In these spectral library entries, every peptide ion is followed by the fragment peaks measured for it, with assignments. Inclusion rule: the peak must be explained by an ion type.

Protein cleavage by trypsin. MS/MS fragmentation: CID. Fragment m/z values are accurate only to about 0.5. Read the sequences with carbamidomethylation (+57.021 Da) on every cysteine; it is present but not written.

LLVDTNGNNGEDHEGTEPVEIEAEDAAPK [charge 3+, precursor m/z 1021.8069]
635.04	262	y12++
701.39	204	y7
830.38	362	y8
831.53	96	y8 iso1
889.54	285	b17-H2O++
941.53	176	b9
943.65	230	y9
944.53	133	y9 iso1
1061.12	104	b20++
1072.55	387	y10
1073.59	192	y10 iso1
1119.38	237	y21++
1176.36	151	y22++
1204.91	579	y23++
1261.96	529	y24++
1268.64	681	y12
1269.74	477	y12 iso1
1312.37	411	y25++
1339.74	68	b25++
1361.63	205	b13-H2O
1369.94	999	y26++
1410.59	195	b27++ or y27-NH3++
1419.49	594	y27++
1555.85	73	y15
1556.97	77	y15 iso1
1795.82	87	b17
1796.82	90	b17 iso1
Probability correct: 99%

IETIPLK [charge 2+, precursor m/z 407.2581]
147.12	26	y1
215.16	238	a2
243.15	320	b2
260.26	31	y2
326.28	26	b3-H2O
439.27	41	b4-H2O
457.28	22	b4
470.46	45	y4
571.39	999	y5
572.37	202	y5 iso1
649.57	26	b6-H2O
682.46	119	y6-H2O
700.47	180	y6
701.54	51	y6 iso1
Probability correct: 98%